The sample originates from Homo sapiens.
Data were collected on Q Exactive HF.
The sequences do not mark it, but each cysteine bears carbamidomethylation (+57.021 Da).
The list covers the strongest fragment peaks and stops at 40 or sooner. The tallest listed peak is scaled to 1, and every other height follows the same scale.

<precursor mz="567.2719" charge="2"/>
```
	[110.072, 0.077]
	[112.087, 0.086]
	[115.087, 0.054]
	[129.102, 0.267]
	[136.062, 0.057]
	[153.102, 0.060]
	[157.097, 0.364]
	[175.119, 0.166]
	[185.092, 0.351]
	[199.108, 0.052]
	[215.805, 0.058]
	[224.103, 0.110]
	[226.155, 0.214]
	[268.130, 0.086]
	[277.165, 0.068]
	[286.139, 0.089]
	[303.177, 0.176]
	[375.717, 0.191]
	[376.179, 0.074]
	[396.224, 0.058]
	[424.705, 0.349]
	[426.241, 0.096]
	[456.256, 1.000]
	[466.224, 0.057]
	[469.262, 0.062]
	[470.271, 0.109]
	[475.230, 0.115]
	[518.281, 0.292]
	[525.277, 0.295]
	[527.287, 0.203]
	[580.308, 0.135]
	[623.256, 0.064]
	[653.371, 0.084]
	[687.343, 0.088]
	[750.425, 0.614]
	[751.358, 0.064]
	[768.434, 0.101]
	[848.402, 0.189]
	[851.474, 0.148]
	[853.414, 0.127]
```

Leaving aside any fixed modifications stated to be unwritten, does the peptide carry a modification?
Yes, this peptide has phosphorylation on S6.

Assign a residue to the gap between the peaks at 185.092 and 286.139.
That is a gap of 101.047, so it matches threonine (T) (residue mass 101.048).

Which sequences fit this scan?
SPTPKS(+79.97)PPSR (secure)

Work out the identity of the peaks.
[(112.087, "imm(R-NH3)"), (157.097, "a(2)"), (175.119, "y(1)"), (185.092, "b(2)"), (199.108, "int(PT)"), (226.155, "int(PK)"), (268.130, "b(3)-H2O"), (286.139, "b(3)"), (375.717, "y(7)-H3PO4^2"), (376.179, "y(6)^2"), (424.705, "y(7)^2"), (426.241, "y(8)-H3PO4^2"), (456.256, "y(4)"), (466.224, "y(8)-H2O^2"), (475.230, "y(8)^2"), (518.281, "precursor-H3PO4^2"), (525.277, "y(5)-H3PO4"), (580.308, "b(6)-H3PO4"), (623.256, "y(5)"), (653.371, "y(6)-H3PO4"), (750.425, "y(7)-H3PO4"), (848.402, "y(7)"), (851.474, "y(8)-H3PO4")]

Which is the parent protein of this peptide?
Alpha-parvin (PARVA, Q9NVD7), residues 14 to 23.

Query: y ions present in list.
y1, y4, y5, y6, y7 and y8.